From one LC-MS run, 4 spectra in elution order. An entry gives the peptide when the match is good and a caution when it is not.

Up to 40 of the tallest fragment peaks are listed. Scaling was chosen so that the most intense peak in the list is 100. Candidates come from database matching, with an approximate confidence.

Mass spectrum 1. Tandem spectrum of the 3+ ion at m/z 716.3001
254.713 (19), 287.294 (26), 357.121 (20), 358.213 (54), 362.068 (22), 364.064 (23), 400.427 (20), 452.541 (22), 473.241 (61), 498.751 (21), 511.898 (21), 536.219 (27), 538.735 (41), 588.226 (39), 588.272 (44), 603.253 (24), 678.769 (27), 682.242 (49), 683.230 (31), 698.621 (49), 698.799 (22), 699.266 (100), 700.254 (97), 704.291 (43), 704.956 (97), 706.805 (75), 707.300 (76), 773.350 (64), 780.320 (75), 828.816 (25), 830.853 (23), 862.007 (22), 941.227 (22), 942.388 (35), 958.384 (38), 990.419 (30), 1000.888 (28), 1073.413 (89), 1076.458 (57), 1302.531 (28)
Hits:
* NEENTEPGAESSENADDPNK (0.90)
Peak labels: 358.213 [y3]; 473.241 [y4]; 538.735 [y10^2+]; 588.226 [b5]; 588.272 [y5]; 603.253 [y11^2+]; 699.266 [b6-18]; 700.254 [b6-17]; 706.805 [y14-18^2+]; 707.300 [y14-17^2+]; 773.350 [y7]; 780.320 [y15^2+]; 830.853 [y16^2+]; 942.388 [b9]; 1076.458 [y10]

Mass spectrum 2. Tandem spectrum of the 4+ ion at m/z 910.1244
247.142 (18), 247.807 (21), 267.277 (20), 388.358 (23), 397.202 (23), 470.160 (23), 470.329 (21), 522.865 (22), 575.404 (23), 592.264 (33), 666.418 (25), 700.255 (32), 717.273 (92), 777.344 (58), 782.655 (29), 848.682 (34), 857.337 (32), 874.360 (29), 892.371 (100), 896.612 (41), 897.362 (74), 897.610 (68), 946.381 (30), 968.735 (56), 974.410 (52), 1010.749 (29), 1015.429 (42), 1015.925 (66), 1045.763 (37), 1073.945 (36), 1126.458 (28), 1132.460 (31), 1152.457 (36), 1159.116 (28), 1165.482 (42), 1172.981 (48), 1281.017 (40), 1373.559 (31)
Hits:
* NEENTEPGAESSENADDPNKDTSENADGQSDENK (0.60)
Peak labels: 470.160 [b4-17]; 592.264 [y5]; 700.255 [b6-17]; 717.273 [b6]; 777.344 [y7]; 874.360 [y8-18]; 892.371 [y8]; 946.381 [y9-17]; 974.410 [y28^3+]; 1132.460 [y21^2+]; 1172.981 [b22^2+]; 1281.017 [b24^2+]; 1373.559 [b26^2+]

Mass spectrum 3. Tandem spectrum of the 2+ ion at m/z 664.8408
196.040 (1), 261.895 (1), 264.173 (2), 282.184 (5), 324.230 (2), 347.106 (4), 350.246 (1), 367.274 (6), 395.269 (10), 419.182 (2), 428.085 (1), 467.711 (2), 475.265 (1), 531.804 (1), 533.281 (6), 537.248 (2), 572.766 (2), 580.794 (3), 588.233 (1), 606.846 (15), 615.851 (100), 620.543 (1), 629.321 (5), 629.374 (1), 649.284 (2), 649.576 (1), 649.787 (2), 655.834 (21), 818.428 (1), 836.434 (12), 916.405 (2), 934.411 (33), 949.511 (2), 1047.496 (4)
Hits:
* APIIPHS[Phospho]GSIEK (0.50)
* APIIPHSGS[Phospho]IEK (0.45)
The peaks do not settle the modification site.
Peak labels under the best match: 264.173 [b3-18]; 282.184 [b3]; 324.230 [int. PII]; 367.274 [a4]; 395.269 [b4]; 419.182 [y7^2+]; 467.711 [y8^2+]; 475.265 [y9-98^2+]; 531.804 [y10-98^2+]; 580.794 [y10^2+]; 615.851 [prec-98^2+]; 629.321 [y11^2+]; 655.834 [prec-18^2+]; 836.434 [y8-98]; 916.405 [y8-18]; 934.411 [y8]; 949.511 [y9-98]; 1047.496 [y9]

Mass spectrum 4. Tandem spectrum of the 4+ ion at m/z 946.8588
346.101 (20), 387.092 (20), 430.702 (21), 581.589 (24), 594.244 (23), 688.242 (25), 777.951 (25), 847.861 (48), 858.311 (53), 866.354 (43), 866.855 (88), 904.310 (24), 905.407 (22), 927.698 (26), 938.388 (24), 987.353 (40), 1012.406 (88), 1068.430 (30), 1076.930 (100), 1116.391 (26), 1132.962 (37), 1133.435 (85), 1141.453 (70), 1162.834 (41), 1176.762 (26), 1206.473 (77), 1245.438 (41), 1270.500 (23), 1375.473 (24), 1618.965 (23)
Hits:
* EEEPEDEEEEEEEEEYDEEEEEEDDDRPPK (0.90)
Peak labels: 858.311 [b7]; 866.354 [y14^2+]; 866.855 [y14^2+ isotope]; 987.353 [b8]; 1012.406 [y16^2+]; 1068.430 [y17-17^2+]; 1076.930 [y17^2+]; 1116.391 [b9]; 1141.453 [y18^2+]; 1245.438 [b10]; 1270.500 [y20^2+]

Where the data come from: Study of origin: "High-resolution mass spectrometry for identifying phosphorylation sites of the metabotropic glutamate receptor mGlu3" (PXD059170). The sample derives from Homo sapiens. Sample conditions: strain: HEK293F; material: purified mGlu3-beta-arrestin1-scFv30 protein complex; genotype: co-expression of FLAG-mGlu3, beta-arrestin1-scFv30 and GRK2; medium: SMM293-TII expression medium; time: 48 h post-transfection; extract: Fe-NTA phosphopeptide enrichment of tryptic digest. Protease: trypsin. Spectra from Orbitrap Fusion, fragmentation method CID.